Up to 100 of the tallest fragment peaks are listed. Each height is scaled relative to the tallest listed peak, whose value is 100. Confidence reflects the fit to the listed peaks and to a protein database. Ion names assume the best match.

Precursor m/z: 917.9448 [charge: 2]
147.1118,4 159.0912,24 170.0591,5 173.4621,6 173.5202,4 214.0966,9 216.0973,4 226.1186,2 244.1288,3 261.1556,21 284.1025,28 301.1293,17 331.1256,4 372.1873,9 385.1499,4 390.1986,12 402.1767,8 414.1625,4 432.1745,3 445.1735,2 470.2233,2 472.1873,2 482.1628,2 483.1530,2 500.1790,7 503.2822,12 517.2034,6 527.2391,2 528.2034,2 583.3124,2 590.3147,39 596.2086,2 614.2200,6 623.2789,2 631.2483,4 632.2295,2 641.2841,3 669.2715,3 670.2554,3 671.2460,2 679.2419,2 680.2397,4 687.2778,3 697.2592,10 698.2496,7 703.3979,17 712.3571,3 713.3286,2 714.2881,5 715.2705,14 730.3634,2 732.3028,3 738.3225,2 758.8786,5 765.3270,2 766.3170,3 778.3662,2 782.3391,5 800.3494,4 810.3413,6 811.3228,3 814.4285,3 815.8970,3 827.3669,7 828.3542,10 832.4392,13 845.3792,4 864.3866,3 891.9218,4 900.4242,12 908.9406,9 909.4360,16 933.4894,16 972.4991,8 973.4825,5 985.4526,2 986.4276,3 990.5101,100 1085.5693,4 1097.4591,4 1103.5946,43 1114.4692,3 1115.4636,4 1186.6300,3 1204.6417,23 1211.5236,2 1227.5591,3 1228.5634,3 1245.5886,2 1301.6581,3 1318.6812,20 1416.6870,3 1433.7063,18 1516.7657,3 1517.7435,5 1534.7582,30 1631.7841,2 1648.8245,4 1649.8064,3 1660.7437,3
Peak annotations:
y1+ +K	147.11
y2+ +N	261.16
y3+ +E	390.20
y4+ +L	503.28
y5+ +S	590.31
y6+ +I	703.40
y7+ +E	832.44
y8+ +T	933.49
y9+ +G	990.51
y10+ +L	1103.59
y11+ +T	1204.64
y12+ +N	1318.68
y13+ +D	1433.71
y14+ +T	1534.76
b2+ +WN	301.13
b3+ +T	402.18
b4+ +D	517.20
b5+ +N	631.25
b7+ +TL	845.38
y2-NH3+	244.13
y3-H2O+	372.19
y7-H2O+	814.43
y9-H2O+	972.50
y9-NH3+	973.48
y11-H2O+	1186.63
y12-NH3+	1301.66
y13-NH3+	1416.69
y14-NH3+	1517.74
y14-H2O++	758.88
y15-NH3+	1631.78
y15-H2O++	815.90
b2-NH3+	284.10
b3-NH3+	385.15
b4-NH3+	500.18
b5-NH3+	614.22
b6-H2O+	714.29
b6-NH3+	715.27
b7-H2O+	827.37
b7-NH3+	828.35
b9-NH3+	986.43
b10-NH3+	1115.46
b11-H2O+	1227.56
precursor-H2O++	908.94
precursor-NH3++	909.44
internal NT	216.10
internal NTD	331.13
internal TDNT	432.17
immonium W	159.09
b11-H2O+ iso1	1228.56
Top candidate: WNTDNTLGTEISLENK
Est. probability: 0.99
Mods: none; Elemental formula: C78H123N21O30; Precursor mass error: +0.3 ppm; Explained intensity: 78%; Bonds covered: 14 of 15

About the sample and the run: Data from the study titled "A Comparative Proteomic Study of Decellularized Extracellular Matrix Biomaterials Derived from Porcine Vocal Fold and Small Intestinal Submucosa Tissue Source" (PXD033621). Organism: Sus scrofa. Recorded for this sample: material: vocal fold; treatment: native (not decellularized). Proteins were subjected to digestion with trypsin. Instrument for these spectra: Orbitrap Fusion.